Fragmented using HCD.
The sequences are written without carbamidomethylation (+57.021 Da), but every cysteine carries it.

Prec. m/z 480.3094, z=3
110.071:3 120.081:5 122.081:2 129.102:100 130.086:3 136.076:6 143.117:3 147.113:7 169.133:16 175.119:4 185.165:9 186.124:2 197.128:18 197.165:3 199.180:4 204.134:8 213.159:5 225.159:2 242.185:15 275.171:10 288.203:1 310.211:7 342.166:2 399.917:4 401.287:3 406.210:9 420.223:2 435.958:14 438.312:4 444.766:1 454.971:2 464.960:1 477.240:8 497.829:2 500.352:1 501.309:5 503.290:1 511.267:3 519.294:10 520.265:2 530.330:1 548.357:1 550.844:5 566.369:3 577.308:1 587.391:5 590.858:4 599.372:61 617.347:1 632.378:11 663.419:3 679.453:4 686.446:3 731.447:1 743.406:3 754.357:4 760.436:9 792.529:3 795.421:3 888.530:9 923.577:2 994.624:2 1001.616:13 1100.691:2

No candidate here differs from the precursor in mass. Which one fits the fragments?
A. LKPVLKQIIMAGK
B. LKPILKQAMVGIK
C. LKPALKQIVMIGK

LKPVLKQIIMAGK, labeled A. Matches among the b and y ions: 17 for A, 6 for B and 7 for C.

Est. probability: 99%
Fragment matches:
y1-H2O: 129.10
y1-NH3: 130.09
y1: 147.11
int. PV-CO: 169.13
int. VL-CO: 185.17
y2-H2O: 186.12
int. PV: 197.13
y2: 204.13
int. VL: 213.16
b2-NH3: 225.16
b2: 242.19
y3: 275.17
int. PVL: 310.21
y11^3: 399.92
y4: 406.21
b4: 438.31
y8^2: 444.77
y9^2: 501.31
y5: 519.29
y10^2: 550.84
y11-NH3^2: 590.86
y11^2: 599.37
y6: 632.38
y12^2: 663.42
y7-NH3: 743.41
y7: 760.44
y8: 888.53
y9: 1001.62
y10: 1100.69